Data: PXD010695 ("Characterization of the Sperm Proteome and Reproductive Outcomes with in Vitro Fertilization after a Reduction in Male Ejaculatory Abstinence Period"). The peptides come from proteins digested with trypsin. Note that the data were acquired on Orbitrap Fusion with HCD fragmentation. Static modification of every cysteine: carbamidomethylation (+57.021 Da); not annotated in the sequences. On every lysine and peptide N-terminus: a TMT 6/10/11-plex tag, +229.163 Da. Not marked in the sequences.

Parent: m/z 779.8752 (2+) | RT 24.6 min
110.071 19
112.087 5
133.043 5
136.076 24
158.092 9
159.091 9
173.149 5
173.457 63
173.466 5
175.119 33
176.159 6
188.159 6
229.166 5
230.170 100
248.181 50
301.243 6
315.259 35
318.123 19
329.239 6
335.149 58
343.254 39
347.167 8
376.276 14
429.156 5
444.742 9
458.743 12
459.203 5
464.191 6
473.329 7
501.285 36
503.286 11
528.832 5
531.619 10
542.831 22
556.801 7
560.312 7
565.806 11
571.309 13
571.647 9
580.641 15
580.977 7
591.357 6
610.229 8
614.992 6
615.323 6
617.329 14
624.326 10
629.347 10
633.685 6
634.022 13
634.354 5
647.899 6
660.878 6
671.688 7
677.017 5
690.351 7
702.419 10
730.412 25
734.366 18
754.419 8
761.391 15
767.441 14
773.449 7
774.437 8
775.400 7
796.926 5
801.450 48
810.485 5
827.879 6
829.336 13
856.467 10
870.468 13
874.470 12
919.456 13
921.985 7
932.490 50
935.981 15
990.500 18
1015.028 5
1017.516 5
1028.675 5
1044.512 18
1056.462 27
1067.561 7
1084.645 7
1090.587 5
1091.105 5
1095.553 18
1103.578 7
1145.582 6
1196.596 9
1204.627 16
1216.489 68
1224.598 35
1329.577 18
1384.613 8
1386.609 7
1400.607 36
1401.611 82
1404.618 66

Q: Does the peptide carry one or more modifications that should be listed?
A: None.

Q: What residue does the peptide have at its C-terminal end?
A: Arginine [R].

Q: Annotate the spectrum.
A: 175.119 -> y1; 335.149 -> y2; 464.191 -> y3; 829.336 -> y6; 1056.462 -> y9; 1216.489 -> y10; 343.254 -> b1; 503.286 -> b2; 560.312 -> b3; 617.329 -> b4; 730.412 -> b5; 801.450 -> b6; 932.490 -> b7; 1095.553 -> b8; 1224.598 -> b9; 158.092 -> y1-NH3; 318.123 -> y2-NH3; 610.229 -> y4-NH3; 315.259 -> a1; 702.419 -> a5; 773.449 -> a6; 1067.561 -> a8; 1196.596 -> a9; 112.087 -> imm(R-NH3); 133.043 -> imm(C(cam)); 136.076 -> imm(Y); 230.170 -> intact tag

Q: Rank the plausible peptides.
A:
* ICGGLAMYECR - confident, 99%